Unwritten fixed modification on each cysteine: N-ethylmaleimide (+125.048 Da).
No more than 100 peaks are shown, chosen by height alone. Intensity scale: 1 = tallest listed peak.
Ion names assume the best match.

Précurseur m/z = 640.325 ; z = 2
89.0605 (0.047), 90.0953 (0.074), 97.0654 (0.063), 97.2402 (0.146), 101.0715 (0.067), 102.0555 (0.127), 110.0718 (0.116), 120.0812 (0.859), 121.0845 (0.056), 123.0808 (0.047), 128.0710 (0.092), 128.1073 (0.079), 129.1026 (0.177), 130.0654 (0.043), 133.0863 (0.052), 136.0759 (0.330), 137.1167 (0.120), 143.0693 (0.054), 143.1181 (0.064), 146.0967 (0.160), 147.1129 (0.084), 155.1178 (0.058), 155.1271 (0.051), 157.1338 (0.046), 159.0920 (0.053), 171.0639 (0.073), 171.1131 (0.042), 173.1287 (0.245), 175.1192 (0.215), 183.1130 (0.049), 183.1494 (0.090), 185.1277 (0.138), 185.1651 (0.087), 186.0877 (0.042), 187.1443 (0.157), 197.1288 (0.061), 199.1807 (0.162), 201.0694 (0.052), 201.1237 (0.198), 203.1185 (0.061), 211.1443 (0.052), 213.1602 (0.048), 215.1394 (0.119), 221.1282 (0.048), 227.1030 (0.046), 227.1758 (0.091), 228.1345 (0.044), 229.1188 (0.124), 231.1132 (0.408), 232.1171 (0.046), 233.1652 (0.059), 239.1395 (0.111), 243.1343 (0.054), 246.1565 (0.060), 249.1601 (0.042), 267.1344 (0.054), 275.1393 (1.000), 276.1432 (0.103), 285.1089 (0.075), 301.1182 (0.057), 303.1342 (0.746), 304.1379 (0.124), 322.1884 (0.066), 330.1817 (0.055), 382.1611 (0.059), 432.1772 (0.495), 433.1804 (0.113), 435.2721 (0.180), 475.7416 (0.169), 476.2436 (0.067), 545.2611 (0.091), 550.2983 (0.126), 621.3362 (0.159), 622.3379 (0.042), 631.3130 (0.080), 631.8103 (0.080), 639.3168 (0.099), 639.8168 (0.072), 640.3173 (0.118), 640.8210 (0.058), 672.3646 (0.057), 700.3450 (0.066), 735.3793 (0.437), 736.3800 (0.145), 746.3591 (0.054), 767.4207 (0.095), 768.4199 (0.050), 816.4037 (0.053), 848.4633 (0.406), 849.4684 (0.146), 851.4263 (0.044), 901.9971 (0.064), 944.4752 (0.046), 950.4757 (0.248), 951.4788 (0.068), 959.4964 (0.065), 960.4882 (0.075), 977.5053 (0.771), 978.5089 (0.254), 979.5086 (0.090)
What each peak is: y1 +R at 175.1192, y2 +F at 322.1884, y3 +L at 435.2721, y4 +D at 550.2983, y5 +A at 621.3362, y6 +N at 735.3793, y7 +L at 848.4633, y8 +E at 977.5053, b2 +[+26.0157]-FE at 303.1342, b3 +E at 432.1772, b4 +L at 545.2611, y8-18 at 959.4964, y8-17 at 960.4882, a1 at 146.0967, a2 at 275.1393, p-18^2+ at 631.3130, p^2+ at 640.3173, NA internal at 186.0877, DL-28 internal at 201.1237, EL-28 internal at 215.1394, LN internal at 228.1345, DL internal at 229.1188, EL internal at 243.1343, E immonium at 102.0555, F immonium at 120.0812, F immonium M+1 at 121.0845, a2 M+1 at 276.1432, b2 M+1 at 304.1379, b3 M+1 at 433.1804, y5 M+1 at 622.3379, p-18^2+ M+1 at 631.8103, p^2+ M+1 at 640.8210, y6 M+1 at 736.3800, y7 M+1 at 849.4684, y8 M+1 at 978.5089, y8 M+2 at 979.5086
Likeliest peptide: [+26.0157]-FEELNADLFR
Conf.: low
Observed mass: 1278.635 Da

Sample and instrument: Source species: Drosophila melanogaster. Experimental condition: strain: S2R+; material: cells; silac mix: Hakai knockdown (heavy) vs lacZ control knockdown (light), forward. Protein cleavage by trypsin. The peptide ions were fragmented by HCD; the mass spectrometer was Q Exactive Plus.